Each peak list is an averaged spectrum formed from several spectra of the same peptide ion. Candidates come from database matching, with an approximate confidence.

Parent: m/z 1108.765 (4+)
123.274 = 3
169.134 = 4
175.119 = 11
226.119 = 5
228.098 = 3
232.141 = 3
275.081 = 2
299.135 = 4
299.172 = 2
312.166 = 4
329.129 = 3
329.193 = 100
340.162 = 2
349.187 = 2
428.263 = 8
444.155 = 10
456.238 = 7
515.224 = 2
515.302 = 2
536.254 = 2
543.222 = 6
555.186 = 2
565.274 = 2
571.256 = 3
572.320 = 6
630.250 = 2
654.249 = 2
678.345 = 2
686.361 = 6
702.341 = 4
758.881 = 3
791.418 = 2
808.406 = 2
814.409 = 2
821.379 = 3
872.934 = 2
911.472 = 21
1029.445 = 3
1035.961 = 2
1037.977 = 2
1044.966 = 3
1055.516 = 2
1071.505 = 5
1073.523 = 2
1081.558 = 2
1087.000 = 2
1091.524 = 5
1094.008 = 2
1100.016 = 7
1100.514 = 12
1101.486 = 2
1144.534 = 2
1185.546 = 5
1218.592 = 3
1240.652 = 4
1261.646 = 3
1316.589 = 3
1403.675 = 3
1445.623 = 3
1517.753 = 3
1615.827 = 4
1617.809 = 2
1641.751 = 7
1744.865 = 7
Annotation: y1 at 175.12, y2 at 232.14, y3 at 329.19, y4 at 428.26, y6 at 572.32, y7 at 686.36, y8 at 814.41, y9 at 911.47, y9^2+ at 456.24, y10 at 1071.51, y10^2+ at 536.25, y11 at 1185.55, y12 at 1316.59, y13 at 1445.62, y15 at 1641.75, y15^2+ at 821.38, b11 at 1055.52, b12 at 1218.59, b14 at 1403.68, b14^2+ at 702.34, b15^2+ at 758.88, b16 at 1615.83, b17 at 1744.87, b17^2+ at 872.93, y3-NH3 at 312.17, b3-H2O at 228.10, b4-H2O at 299.14, internal PQ at 226.12, internal NC(+57.02) at 275.08, internal GQI at 299.17, internal PAC(+57.02) at 329.13, internal PQN at 340.16, internal PAC(+57.02)D at 444.16, internal PAC(+57.02)DV at 543.22, internal PVEMN at 571.26, internal PAC(+57.02)DVS at 630.25
Best hit: GSTAQGGVIHFYGQIVEPAC(+57.02)DVSTQSTPVEMNC(+57.02)PQNGSVPGR
Assignment confidence: confident, 99%
Modifications: carbamidomethylation on C20 and carbamidomethylation on C33; Calculated monoisotopic mass: 4431.0318 Da; Intensity explained: 76%

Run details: Sample species: Escherichia coli. Peptide fragmentation: HCD.